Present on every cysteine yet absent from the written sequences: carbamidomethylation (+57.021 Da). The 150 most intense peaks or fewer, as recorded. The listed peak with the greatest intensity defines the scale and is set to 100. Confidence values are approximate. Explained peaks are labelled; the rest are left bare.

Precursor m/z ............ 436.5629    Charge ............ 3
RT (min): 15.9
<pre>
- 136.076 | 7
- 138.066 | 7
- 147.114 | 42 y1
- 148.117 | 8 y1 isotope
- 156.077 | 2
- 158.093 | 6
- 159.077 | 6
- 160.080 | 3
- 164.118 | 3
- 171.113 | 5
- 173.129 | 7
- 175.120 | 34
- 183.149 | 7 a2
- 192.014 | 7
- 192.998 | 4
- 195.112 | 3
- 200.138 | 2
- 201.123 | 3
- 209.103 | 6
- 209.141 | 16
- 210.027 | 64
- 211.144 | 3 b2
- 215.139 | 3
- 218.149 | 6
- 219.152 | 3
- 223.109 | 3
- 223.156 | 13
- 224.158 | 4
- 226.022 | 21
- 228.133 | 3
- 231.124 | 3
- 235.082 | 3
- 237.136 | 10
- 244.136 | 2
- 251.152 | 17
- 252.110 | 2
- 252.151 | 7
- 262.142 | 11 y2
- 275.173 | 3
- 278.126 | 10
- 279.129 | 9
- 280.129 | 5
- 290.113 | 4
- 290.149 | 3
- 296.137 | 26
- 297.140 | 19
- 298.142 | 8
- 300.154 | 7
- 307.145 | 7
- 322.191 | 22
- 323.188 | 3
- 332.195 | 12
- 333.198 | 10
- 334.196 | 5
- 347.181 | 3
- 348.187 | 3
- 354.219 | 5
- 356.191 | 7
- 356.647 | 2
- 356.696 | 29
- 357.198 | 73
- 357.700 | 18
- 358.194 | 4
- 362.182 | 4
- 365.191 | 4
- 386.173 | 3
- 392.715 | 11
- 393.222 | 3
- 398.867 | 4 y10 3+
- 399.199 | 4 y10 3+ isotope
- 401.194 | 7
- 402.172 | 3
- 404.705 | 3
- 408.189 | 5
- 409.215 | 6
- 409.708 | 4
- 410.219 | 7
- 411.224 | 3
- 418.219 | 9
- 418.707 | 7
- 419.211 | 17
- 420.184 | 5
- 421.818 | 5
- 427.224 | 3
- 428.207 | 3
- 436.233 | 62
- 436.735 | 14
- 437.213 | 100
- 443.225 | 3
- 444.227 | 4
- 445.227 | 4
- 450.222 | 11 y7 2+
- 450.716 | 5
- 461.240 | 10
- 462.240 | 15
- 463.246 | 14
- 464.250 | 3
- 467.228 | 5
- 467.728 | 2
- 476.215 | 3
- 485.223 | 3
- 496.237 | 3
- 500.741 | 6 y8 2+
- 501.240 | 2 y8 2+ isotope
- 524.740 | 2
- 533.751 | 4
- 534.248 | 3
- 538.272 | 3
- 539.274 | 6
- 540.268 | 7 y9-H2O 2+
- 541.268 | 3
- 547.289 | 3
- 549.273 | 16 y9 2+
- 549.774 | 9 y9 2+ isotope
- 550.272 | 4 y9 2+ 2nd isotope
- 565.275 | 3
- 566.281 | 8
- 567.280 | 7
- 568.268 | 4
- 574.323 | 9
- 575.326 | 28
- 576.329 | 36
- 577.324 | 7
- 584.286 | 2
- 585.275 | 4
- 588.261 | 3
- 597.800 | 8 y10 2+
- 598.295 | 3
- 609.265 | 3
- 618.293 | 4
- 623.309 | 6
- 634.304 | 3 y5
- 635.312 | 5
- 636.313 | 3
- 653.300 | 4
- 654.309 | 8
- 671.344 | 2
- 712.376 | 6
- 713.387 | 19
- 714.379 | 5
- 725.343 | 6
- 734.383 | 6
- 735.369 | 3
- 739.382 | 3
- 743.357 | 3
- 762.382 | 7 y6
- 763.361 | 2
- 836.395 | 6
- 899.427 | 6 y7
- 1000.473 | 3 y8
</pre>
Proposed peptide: IPPTHQTRDDK, very likely
Modified residues: none; Theoretical neutral mass: 1306.6630 Da; Precursor error: +3.0 ppm; Intensity explained: 12%; Bonds covered: 8 of 10; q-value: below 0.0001

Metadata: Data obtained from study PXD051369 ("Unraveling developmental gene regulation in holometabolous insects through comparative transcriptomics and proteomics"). The sample was obtained from Bombyx mori. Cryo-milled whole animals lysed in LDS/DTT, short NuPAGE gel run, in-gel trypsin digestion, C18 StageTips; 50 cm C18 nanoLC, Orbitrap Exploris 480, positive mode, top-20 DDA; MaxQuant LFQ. Sample details: material: whole animal; time: egg, freshly laid (white); stage: egg. Proteins were proteolysed with trypsin. Mass spectrometer Orbitrap Exploris 480, fragmentation HCD.